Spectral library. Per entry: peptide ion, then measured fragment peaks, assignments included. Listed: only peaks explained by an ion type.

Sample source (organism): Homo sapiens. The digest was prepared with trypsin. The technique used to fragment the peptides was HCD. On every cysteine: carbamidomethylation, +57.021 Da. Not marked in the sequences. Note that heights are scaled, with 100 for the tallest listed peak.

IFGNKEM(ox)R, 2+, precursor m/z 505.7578
> 120.081 59 immonium F
> 175.119 12 y1
> 205.098 4 int FG
> 233.165 75 a2
> 258.156 11 y2-CH4SO
> 261.160 19 b2
> 315.171 4 y5-CH4SO++
> 318.180 7 b3
> 322.154 11 y2
> 343.682 9 y6-CH4SO++
> 347.172 5 y5++
> 367.171 5 y6-NH3++
> 375.682 28 y6++
> 387.201 8 y3-CH4SO
> 417.217 67 y7-CH4SO++
> 440.701 5 y7-NH3++
> 449.216 95 y7++
> 451.196 13 y3
> 473.759 36 p-CH4SO++
> 497.242 6 p-NH3++
> 515.291 7 y4-CH4SO
> 579.291 13 y4
> 686.357 100 y6-CH4SO
> 693.334 9 y5
> 733.328 10 y6-NH3
> 750.355 82 y6
> 833.425 44 y7-CH4SO
> 880.400 4 y7-NH3
> 897.425 32 y7
Certainty: 0.99